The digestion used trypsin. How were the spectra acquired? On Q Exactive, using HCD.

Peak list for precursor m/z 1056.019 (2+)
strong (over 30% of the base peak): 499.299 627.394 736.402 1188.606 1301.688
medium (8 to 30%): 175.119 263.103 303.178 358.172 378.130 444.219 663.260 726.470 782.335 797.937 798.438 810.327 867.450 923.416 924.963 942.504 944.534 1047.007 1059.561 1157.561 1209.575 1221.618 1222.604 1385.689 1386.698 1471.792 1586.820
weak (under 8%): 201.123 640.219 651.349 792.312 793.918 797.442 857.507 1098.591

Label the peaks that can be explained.
mz,ion
175.119,y_1
303.178,y_2
499.299,y_4
627.394,y_5
1188.606,y_10
1301.688,y_11
651.349,y_11 2+
1471.792,y_13
736.402,y_13 2+
1586.820,y_14
793.918,y_14 2+
867.450,y_15 2+
924.963,y_16 2+
263.103,b_2
378.130,b_3
640.219,b_5
810.327,b_7
923.416,b_8
782.335,a_7
1047.007,prec-H2O 2+

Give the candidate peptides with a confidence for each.
FDDFDGLLDDSMIKPVQR
Match confidence: fairly confident
Close rivals: none in contention

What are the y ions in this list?
y1, y2, y4, y5, y10, y11, y13, y14, y15 and y16.

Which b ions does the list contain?
b2, b3, b5, b7 and b8.

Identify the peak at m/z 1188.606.
The annotation at m/z 1188.606 is y_10, which stands for the last 10 residues (DDSMIKPVQR), charge 1+.

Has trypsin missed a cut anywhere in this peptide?
None were missed.